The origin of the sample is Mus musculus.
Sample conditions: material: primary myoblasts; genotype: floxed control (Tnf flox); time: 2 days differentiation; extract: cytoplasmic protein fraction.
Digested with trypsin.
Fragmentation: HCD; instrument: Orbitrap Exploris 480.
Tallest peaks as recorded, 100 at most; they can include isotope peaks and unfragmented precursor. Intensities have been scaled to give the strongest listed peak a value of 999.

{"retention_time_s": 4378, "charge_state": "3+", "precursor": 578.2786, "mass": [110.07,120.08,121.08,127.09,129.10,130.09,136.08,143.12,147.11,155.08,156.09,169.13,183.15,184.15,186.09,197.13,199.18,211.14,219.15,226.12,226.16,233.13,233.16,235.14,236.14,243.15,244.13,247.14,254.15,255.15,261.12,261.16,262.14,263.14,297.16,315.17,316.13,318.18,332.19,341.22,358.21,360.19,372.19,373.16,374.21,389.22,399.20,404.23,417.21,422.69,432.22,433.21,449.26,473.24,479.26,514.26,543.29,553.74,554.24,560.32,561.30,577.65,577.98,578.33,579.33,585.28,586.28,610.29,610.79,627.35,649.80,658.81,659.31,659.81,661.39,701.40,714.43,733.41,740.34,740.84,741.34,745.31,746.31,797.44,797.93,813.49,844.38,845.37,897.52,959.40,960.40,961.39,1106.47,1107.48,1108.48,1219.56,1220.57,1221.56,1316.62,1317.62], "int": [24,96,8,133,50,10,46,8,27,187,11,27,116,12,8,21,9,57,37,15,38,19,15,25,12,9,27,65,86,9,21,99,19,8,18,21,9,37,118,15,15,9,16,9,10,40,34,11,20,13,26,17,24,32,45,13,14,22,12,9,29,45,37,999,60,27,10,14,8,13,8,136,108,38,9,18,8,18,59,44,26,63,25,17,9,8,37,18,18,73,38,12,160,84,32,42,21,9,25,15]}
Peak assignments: y1+ +K at 147.11, y2+ +D at 262.14, y3+ +H at 399.20, y4+ +W at 585.28, y5+ +C(cam) at 745.31, y5++ at 373.16, y6+ +V at 844.38, y6++ at 422.69, y7+ +D at 959.40, y8+ +F at 1106.47, y8++ at 553.74, y9+ +I at 1219.56, y10+ +P at 1316.62, y10++ at 658.81, y11++ +Y at 740.34, b2+ +GP at 155.08, b3+ +V at 254.15, b4+ +Y at 417.21, b5+ +P at 514.26, b6+ +I at 627.35, y1-H2O+ at 129.10, y1-NH3+ at 130.09, y2-H2O+ at 244.13, y10-H2O++ at 649.80, b3-H2O+ at 236.14, a2+ at 127.09, a3+ at 226.16, a4+ at 389.22, internal PV-CO at 169.13, internal PI-CO at 183.15, internal PV at 197.13, internal PI at 211.14, internal YP-CO at 233.13, internal VY-CO at 235.14, internal YP at 261.12, internal VY at 263.14, internal PIF at 358.21, internal PVY at 360.19, internal YPI at 374.21, internal PIFD at 473.24, imm. H at 110.07, imm. F at 120.08, imm. Y at 136.08, imm. F 13C at 121.08, b2+ 13C at 156.09, internal PI-CO 13C at 184.15, b3+ 13C at 255.15, y8++ 13C at 554.24, y4+ 13C at 586.28, y10++ 13C at 659.31, y10++ 13C2 at 659.81, y11++ 13C at 740.84, y11++ 13C2 at 741.34, y5+ 13C at 746.31, y8+ 13C at 1107.48, y8+ 13C2 at 1108.48, y10+ 13C at 1317.62
Rank 1: GPVYPIFDVC(cam)WHDK
Probability correct: 99%
Alternative assignments: none close
Molecular formula: C82H113N19O21S
Calculated mass: 1731.8079 Da
Error: +3.5 ppm
Matched intensity: 53%
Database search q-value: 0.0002
Protein's organism: Mus musculus
Peptide ends: one end was not made by the enzyme
Residues the ladder does not order: G1-P2